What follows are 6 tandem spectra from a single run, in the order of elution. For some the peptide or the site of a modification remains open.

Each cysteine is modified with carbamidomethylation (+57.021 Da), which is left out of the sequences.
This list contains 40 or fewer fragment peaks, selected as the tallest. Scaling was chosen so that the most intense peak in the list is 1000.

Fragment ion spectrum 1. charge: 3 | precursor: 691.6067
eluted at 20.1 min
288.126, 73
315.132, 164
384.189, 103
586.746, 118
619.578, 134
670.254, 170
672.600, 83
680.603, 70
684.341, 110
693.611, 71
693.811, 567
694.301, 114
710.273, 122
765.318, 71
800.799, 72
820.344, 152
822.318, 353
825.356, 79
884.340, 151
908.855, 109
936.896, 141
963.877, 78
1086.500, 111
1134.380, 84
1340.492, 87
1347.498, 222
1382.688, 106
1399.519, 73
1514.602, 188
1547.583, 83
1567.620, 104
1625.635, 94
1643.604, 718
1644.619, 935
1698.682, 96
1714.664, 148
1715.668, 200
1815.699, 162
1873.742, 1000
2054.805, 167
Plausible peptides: {"AEGTAPEAPAAESESTTEASE, carrying a calcium ion in place of two protons (+37.947 Da) at an undetermined site": 0.40, "none of these": 0.60}
What each peak is: 1643.60 y16, 1714.66 y17, 1815.70 y18, 1399.52 y14-H2O, 1625.64 y16-H2O, 1644.62 y16 iso1, 1715.67 y17 iso1

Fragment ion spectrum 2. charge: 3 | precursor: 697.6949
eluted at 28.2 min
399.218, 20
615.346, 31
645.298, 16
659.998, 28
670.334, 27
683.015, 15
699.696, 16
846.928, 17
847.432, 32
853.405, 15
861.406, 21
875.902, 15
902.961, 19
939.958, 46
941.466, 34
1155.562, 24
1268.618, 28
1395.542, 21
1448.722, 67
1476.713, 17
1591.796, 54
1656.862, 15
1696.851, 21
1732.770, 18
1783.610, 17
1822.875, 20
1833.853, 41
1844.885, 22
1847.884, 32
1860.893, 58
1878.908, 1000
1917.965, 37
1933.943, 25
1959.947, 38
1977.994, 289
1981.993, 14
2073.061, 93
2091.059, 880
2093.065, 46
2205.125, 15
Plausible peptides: {"IVGETGGKDFIIAHPSANVK with a potassium ion in place of a proton (+37.956 Da); the site is not settled": 0.40, "none of these": 0.60}
What each peak is: 615.35 y6, 1591.80 y15, 846.93 y16++, 1878.91 y18, 939.96 y18++, 1977.99 y19, 660.00 y19+++, 399.22 b4, 1155.56 b11, 1268.62 b12, 670.33 b13++, 1476.71 b14, 1860.89 y18-H2O, 1959.95 y19-H2O, 1448.72 a14, 2091.06 precursor, 847.43 y16++ iso1

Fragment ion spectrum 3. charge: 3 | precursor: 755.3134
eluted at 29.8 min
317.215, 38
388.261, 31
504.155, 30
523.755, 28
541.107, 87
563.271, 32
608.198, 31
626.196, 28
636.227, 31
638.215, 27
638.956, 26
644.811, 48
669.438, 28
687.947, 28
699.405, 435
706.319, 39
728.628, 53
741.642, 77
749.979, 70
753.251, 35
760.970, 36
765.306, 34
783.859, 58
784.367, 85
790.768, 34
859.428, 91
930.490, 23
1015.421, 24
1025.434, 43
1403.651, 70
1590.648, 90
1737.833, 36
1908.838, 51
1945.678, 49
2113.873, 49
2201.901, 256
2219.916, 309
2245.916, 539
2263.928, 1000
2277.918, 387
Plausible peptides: none found

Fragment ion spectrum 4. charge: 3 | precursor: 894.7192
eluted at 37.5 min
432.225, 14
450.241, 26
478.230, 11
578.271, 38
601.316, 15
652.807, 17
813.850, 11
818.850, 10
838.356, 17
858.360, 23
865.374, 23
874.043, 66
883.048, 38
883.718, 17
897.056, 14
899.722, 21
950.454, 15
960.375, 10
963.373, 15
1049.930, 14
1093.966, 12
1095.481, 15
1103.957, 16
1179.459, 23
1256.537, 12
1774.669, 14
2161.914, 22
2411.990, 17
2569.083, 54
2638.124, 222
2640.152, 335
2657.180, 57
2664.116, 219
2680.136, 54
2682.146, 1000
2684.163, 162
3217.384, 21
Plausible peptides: {"LGGSYFNQTASTEFPTVGGHDAMDR with an aluminium ion in place of three protons (+23.958 Da); the site is not settled": 0.40, "none of these": 0.60}
What each peak is: 858.36 y8, 578.27 y11++, 1256.54 y23++, 2569.08 y24, 478.23 b5, 1093.97 y20-H2O++, 950.45 b9-H2O, 450.24 a5

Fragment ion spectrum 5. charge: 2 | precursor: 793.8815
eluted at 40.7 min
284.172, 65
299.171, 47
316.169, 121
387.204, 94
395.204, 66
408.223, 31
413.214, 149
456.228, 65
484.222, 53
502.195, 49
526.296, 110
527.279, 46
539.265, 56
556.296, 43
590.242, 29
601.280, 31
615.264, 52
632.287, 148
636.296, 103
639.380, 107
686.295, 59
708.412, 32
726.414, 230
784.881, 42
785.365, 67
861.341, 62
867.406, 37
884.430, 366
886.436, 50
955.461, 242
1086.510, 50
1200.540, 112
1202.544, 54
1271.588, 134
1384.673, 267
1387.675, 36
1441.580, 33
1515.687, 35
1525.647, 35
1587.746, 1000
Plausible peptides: no peptide assigned

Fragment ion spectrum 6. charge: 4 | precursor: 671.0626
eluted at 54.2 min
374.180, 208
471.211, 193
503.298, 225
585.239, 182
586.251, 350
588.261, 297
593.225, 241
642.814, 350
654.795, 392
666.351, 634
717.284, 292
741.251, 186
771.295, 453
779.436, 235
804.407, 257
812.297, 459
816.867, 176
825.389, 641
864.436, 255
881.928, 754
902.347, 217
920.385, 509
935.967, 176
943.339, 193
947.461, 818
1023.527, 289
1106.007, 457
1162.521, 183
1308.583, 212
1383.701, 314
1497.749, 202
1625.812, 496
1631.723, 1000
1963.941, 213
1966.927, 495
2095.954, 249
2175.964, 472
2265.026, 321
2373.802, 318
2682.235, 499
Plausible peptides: {"LGDNADMAMIELVDFNELYNGGKK with an aluminium ion in place of three protons (+23.958 Da); the site is not settled": 0.40, "none of these": 0.60}
What each peak is: 503.30 y5, 666.35 y6, 779.44 y7, 642.81 y11++, 1383.70 y12, 825.39 y14++, 881.93 y15++, 947.46 y16++, 2095.95 y18, 1106.01 y19++, 471.21 b5, 586.25 b6, 717.28 b7, 816.87 y14-NH3++, 2265.03 y20-NH3, 771.30 b8-NH3, 902.35 b9-NH3

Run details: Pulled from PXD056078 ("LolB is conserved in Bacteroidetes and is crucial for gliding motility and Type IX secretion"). Organism(s): Flavobacterium johnsoniae. The peptides result from digestion with trypsin. Measurements were performed with timsTOF Pro as the instrument.